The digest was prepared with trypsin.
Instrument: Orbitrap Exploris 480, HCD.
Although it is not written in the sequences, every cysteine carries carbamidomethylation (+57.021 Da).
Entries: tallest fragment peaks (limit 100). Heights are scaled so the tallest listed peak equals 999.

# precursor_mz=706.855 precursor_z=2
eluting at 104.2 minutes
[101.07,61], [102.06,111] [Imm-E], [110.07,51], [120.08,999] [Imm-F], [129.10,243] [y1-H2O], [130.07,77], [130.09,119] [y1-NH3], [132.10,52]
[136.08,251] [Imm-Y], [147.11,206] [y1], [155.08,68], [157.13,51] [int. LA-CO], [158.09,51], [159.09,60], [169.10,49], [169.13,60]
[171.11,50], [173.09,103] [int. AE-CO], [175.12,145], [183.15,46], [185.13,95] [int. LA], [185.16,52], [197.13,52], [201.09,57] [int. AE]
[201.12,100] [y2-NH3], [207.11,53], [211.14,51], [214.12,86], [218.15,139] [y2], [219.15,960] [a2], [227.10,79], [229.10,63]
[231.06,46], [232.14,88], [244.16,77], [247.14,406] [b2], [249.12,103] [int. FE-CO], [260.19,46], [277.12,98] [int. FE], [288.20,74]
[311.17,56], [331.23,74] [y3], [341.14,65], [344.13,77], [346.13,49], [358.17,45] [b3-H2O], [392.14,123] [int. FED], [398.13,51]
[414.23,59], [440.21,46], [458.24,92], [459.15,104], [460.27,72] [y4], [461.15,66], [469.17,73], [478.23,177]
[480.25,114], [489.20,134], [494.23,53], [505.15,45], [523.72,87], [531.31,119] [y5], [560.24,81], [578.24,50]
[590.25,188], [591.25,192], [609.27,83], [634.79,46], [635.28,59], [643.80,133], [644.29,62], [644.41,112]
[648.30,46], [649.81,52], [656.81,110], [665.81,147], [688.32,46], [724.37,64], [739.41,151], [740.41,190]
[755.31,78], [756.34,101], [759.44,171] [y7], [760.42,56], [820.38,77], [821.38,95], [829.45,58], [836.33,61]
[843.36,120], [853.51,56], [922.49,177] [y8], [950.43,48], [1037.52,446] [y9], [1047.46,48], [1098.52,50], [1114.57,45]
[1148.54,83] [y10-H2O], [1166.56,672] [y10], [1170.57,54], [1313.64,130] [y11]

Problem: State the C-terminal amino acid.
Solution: Residue: lysine (K).

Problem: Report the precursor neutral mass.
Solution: (m/z − 1.00728) × 2 = 1411.695 Da.

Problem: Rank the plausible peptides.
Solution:
  VFEDYDLAELAK, 99%

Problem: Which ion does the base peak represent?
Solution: The ion observed at m/z 120.08 is Imm-F. It represents the immonium ion of phenylalanine.